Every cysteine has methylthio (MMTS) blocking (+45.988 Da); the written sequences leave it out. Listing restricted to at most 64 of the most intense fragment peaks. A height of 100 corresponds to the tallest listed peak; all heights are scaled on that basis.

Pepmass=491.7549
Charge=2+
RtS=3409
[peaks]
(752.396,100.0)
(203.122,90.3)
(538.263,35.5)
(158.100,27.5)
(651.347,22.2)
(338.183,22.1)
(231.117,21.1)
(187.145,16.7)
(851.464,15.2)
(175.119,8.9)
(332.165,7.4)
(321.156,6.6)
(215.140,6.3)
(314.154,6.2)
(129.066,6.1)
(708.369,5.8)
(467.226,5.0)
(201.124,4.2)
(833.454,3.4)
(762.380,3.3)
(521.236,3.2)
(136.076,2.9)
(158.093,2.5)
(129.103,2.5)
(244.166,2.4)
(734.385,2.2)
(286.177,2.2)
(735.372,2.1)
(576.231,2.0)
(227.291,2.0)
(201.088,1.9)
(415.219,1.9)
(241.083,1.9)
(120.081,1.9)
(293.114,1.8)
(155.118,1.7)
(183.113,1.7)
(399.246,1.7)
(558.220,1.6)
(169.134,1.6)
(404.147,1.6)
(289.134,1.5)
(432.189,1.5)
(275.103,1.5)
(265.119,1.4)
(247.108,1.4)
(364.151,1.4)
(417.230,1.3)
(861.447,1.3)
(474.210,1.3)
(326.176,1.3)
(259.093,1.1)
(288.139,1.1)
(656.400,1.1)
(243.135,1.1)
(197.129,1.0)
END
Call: MVTIAEYR - secure
Monoisotopic mass: 981.4954 Da
Mass error: -0.1 ppm
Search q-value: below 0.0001
Ions assigned:
  175.12 y1
  338.18 y2
  467.23 y3
  538.26 y4
  651.35 y5
  326.18 y5^2+
  752.40 y6
  851.46 y7
  231.12 b2
  332.17 b3
  158.09 y1-NH3
  321.16 y2-NH3
  521.24 y4-NH3
  734.39 y6-H2O
  735.37 y6-NH3
  833.45 y7-H2O
  417.23 y7-H2O^2+
  314.15 b3-H2O
  203.12 a2
  183.11 VT-H2O internal
  187.15 TI-CO internal
  197.13 TI-H2O internal
  201.09 AE internal
  201.12 VT internal
  215.14 TI internal
  265.12 EY-CO internal
  275.10 EY-H2O internal
  286.18 TIA internal
  293.11 EY internal
  364.15 AEY internal
  415.22 TIAE internal
  136.08 immonium Y

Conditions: organism=Arabidopsis thaliana. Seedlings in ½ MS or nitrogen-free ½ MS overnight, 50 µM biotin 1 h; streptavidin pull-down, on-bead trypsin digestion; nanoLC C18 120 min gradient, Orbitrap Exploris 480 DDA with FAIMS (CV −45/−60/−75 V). Conditions of this sample: strain: Col-0; material: seedlings, 7-day-old; extract: streptavidin pull-down of biotinylated proteins, on-bead trypsin digest. The peptides result from digestion with trypsin. Peptides were fragmented with HCD and the spectra were recorded on Orbitrap Exploris 480.